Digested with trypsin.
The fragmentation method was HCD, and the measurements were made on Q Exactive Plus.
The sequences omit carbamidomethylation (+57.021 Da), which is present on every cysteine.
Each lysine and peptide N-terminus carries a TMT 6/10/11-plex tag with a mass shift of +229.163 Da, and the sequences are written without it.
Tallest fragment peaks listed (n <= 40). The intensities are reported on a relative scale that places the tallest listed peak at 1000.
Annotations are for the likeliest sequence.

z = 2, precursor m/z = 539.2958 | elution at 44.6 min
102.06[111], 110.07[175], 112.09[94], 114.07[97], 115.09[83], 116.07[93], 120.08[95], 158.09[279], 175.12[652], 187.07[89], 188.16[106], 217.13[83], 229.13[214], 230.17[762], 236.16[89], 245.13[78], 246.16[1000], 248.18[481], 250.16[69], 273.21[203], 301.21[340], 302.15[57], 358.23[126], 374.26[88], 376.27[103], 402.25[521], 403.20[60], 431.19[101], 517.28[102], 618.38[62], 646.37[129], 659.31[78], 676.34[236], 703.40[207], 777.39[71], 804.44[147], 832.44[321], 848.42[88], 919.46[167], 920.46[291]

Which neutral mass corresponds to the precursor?
1076.577 Da. Working: subtract the proton mass 1.00728 from the m/z, then multiply by 2.

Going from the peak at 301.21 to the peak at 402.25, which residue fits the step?
The gap is 101.04, which matches threonine (T), residue mass 101.05.

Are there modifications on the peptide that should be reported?
None to report.

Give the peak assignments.
* 175.12 = y1
* 246.16 = y2
* 676.34 = y6
* 777.39 = y7
* 301.21 = b1
* 402.25 = b2
* 646.37 = b4
* 703.40 = b5
* 832.44 = b6
* 158.09 = y1-NH3
* 229.13 = y2-NH3
* 659.31 = y6-NH3
* 273.21 = a1
* 374.26 = a2
* 618.38 = a4
* 804.44 = a6
* 187.07 = GE internal
* 217.13 = PF-CO internal
* 245.13 = PF internal
* 302.15 = PFG internal
* 403.20 = TPFG internal
* 431.19 = PFGE internal
* 102.06 = imm E
* 112.09 = imm R-NH3
* 120.08 = imm F
* 230.17 = whole tag

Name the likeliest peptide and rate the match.
ATPFGEAR (firm, 99%)

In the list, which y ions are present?
y1, y2, y6 and y7.

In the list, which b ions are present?
b1, b2, b4, b5 and b6.

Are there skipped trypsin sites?
No missed sites.